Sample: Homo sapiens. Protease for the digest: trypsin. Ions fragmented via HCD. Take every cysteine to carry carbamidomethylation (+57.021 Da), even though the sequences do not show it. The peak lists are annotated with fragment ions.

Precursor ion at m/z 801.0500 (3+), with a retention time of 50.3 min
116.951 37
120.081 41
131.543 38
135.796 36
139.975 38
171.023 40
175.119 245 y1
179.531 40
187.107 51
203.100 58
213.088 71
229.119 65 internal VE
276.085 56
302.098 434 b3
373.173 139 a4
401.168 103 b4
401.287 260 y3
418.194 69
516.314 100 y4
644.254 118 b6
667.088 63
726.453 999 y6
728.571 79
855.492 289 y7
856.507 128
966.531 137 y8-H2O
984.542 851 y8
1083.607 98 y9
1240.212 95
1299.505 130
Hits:
#1 ADDVDQQQTTN[Deamidated]TVEEPLDLIR: 0.35
#2 ADDVDQQ[Deamidated]QTTNTVEEPLDLIR: 0.30
#3 ADDVDQQQ[Deamidated]TTNTVEEPLDLIR: 0.30
Protein: U6 snRNA-associated Sm-like protein LSm3 (LSM3, P62310)